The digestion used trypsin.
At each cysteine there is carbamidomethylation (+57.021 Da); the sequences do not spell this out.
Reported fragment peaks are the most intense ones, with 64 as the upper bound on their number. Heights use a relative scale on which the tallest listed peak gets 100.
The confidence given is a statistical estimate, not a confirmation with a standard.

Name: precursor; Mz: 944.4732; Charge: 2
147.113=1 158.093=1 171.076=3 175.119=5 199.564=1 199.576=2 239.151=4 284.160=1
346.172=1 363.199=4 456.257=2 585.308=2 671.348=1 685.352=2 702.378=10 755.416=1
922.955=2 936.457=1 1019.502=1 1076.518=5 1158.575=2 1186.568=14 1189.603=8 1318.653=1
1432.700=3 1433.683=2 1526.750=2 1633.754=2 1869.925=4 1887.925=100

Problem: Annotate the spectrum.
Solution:
ion	m/z
y1 +R	175.119
y3 +TS	363.199
y6 +PLE	702.378
y9 +TSE	1019.502
y10 +G	1076.518
y11 +L	1189.603
y12 +E	1318.653
y13 +N	1432.700
b4	456.257
b11	1186.568
y1-NH3	158.093
y3-NH3	346.172
y6-NH3	685.352
b2-NH3	239.151
a11	1158.575

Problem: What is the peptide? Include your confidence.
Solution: VRAENELGTSEPLETSR
ID confidence: 0.99